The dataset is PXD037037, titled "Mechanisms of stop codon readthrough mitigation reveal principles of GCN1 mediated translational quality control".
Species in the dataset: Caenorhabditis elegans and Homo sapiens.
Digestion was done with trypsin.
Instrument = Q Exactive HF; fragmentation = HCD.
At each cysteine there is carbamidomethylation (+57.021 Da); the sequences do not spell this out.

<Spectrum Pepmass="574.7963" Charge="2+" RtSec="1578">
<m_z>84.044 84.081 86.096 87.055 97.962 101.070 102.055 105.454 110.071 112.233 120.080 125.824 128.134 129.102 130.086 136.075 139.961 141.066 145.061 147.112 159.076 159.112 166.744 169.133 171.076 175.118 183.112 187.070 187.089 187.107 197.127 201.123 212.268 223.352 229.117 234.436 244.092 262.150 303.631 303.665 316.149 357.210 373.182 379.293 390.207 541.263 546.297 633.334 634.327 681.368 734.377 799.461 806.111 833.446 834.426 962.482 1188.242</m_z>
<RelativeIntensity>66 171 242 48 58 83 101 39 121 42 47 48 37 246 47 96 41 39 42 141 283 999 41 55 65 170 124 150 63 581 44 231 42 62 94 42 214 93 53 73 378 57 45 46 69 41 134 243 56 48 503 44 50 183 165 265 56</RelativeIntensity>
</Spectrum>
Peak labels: y1 = 175.118, y2 = 262.150, y3 = 390.207, y5 = 546.297, y6 = 633.334, y7 = 734.377, y8 = 833.446, y9 = 962.482, b2 = 187.107, b3 = 316.149, y3-17 = 373.182, a2 = 159.112, int SG = 145.061, int VT-18 = 183.112, int VT = 201.123, int VE = 229.117, immonium E-18 = 84.044, immonium Q = 101.070, immonium E = 102.055
Best candidate: SVEVTSGVQSR, probability 99%
Modified residues: none | Elemental formula: C46H81N15O19 | Precursor mass error: -4.6 ppm | Matched intensity: 58% | Cleavages seen: 8 of 10 | Protein match: Golgin-45 (BLZF1, Q9H2G9) | Location: 32-42 | Observed mass: 1147.578 Da | Stretches of unproven order: S1-V2, G7-V8